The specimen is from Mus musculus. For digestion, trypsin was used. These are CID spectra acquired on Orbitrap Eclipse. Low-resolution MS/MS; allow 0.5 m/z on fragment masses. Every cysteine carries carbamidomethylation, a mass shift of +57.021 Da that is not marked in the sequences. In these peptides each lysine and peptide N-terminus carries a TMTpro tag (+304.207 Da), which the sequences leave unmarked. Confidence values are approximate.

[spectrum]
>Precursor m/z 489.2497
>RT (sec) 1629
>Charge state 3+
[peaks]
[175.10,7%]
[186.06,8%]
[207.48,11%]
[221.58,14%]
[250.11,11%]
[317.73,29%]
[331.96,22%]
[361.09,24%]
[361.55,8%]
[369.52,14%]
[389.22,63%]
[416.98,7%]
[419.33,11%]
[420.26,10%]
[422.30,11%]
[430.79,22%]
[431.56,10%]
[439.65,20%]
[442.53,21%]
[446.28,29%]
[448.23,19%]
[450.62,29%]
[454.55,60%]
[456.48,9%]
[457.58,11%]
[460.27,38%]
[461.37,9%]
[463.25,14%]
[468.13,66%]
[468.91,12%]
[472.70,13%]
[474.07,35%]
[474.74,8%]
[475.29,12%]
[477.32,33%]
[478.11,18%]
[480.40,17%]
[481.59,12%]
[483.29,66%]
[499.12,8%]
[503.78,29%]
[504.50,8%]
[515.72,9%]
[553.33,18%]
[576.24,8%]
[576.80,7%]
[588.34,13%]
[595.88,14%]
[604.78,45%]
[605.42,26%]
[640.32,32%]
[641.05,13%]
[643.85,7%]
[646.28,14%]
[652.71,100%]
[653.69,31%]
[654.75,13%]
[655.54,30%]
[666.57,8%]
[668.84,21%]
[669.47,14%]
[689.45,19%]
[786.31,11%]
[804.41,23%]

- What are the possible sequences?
  HGYDTQVGER [near certain, 99%]

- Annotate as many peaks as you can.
  175.10 (y1), 361.09 (y3), 460.27 (y4), 588.34 (y5), 689.45 (y6), 804.41 (y7), 499.12 (b2), 331.96 (b3 2+), 389.22 (b4 2+), 439.65 (b5 2+), 553.33 (b7 2+), 646.28 (b9 2+), 503.78 (b6 2+ or y9-H2O 2+), 483.29 (precursor-H2O 3+), 461.37 (y4 iso1)